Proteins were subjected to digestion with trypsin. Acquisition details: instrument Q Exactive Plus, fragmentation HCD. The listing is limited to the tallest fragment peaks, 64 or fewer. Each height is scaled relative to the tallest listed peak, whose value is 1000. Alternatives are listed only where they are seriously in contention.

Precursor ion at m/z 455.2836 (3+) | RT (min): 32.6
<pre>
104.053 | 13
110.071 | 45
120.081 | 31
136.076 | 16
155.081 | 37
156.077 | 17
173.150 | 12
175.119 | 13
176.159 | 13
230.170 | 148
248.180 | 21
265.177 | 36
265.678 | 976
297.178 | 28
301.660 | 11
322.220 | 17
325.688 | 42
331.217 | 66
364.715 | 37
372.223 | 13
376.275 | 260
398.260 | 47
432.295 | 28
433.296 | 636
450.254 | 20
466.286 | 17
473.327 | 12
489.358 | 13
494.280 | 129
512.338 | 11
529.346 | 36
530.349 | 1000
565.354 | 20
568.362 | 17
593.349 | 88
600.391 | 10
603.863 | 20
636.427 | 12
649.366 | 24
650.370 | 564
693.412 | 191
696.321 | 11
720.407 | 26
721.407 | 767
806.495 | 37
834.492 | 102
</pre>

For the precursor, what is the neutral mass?
First m/z − 1.00728, then × 3: 1362.829 Da.

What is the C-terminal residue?
K, lysine.

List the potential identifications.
{"(tmt)-TYVGALPGK(tmt)": 0.99}

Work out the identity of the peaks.
ion	m/z
y1	376.275
y2	433.296
y3	530.349
y3++	265.678
y4++	322.220
b1	331.217
b2	494.280
b3	593.349
b4	650.370
b5	721.407
b6	834.492
y3-H2O	512.338
a2	466.286
a3	565.354
a5	693.412
a6	806.495
PG internal	155.081
immonium Y	136.076
whole tag	230.170